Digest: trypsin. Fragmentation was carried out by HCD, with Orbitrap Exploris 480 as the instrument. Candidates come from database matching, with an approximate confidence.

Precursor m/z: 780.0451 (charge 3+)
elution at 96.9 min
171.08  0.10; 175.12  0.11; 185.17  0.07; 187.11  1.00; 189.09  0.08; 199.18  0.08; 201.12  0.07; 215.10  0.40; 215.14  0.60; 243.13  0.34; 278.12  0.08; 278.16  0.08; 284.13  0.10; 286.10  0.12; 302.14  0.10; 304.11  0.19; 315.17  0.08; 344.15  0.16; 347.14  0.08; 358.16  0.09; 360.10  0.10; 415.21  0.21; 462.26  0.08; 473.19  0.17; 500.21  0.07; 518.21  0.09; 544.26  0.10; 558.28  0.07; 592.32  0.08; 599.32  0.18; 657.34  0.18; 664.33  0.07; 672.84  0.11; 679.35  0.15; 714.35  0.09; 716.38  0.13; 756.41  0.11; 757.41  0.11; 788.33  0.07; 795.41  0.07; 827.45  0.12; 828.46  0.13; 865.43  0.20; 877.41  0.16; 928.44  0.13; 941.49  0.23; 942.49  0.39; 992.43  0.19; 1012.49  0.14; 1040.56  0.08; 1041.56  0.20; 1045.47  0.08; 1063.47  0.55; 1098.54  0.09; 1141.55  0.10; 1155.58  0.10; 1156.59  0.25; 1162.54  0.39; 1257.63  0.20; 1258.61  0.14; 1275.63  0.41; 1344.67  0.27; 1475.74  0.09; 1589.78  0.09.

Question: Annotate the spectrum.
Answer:
462.26 y4
599.32 y5
714.35 y6
877.41 y7
992.43 y8
1162.54 y10
1475.74 y13
1589.78 y14
795.41 y14++
243.13 b2
358.16 b3
473.19 b4
1257.63 b11-H2O
1258.61 b11-NH3
215.14 a2
315.17 int. NSI
344.15 int. DDL
360.10 int. EDD

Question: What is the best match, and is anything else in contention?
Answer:
1) LEDDLYNSILVADYDHSVEK | very strong
Another precursor seems to contribute: DVSTDVNAVLEHMK/2 at m/z 779.38, with b2 215.10, y2 278.16, b3 302.14, y3 415.21, b5 518.21, y4 544.26, y5 657.34, y6 756.41, y7 827.45, y8 941.49, y9 1040.56, y10 1155.58